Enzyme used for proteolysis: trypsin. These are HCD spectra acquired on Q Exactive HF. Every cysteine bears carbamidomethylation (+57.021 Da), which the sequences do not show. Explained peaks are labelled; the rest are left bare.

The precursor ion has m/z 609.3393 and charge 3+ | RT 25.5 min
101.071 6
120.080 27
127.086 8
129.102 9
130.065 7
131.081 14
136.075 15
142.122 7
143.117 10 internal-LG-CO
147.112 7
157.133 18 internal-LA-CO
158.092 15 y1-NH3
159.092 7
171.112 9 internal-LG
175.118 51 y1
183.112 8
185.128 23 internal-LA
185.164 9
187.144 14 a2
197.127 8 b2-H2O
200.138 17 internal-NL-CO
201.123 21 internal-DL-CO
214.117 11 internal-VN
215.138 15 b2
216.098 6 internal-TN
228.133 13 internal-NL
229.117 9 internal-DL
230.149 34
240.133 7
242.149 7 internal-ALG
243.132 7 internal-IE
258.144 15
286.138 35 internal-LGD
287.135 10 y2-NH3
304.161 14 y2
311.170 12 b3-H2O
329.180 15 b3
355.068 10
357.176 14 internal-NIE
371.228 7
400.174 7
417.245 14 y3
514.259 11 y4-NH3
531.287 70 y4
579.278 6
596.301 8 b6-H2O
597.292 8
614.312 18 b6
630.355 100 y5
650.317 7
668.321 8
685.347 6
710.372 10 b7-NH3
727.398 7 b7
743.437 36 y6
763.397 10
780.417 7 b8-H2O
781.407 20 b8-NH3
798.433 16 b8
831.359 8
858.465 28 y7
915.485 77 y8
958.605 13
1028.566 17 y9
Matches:
* LTNLGDLALGDIVNIER (0.99)
Modifications: none
Elemental formula: C79H136N22O27
Intensity explained: 74%
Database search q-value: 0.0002
Residues whose order the peaks leave open: L1-T2, L4-D6